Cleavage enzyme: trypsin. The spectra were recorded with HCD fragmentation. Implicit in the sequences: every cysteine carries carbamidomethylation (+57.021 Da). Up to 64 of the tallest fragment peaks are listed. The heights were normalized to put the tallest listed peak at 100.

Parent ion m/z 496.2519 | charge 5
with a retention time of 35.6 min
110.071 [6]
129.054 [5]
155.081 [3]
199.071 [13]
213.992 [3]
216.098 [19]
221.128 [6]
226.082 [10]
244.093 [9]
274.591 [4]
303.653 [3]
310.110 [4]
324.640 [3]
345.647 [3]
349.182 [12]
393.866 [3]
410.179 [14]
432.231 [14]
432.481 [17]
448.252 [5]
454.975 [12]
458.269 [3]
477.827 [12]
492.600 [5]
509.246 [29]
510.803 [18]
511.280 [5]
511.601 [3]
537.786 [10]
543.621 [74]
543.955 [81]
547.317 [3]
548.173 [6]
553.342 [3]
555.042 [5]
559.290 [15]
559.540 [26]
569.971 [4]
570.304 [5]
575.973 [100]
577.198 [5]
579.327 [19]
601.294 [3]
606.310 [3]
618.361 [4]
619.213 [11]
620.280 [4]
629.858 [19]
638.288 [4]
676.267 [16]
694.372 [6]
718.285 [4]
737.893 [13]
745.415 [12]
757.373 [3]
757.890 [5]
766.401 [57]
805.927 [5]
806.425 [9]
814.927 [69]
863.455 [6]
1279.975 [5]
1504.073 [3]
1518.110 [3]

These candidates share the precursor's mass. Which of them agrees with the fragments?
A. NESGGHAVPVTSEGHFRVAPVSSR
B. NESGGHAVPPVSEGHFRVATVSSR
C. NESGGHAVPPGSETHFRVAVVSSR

The answer is C.

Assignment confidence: firm
Explained peaks: 110.071 is H immonium; 155.081 is internal PG; 216.098 is a2+; 226.082 is b2-H2O+; 244.093 is b2+; 349.182 is y3+; 448.252 is y4+; 510.803 is y9++; 543.621 is y15+++; 543.955 is y15+++ isotope; 547.317 is y5+; 575.973 is y16+++; 579.327 is y10++; 618.361 is y6+; 629.858 is y11++; 694.372 is y12++; 737.893 is y13++; 757.890 is y14-NH3++; 766.401 is y14++; 805.927 is y15-H2O++; 806.425 is y15-NH3++; 814.927 is y15++; 863.455 is y16++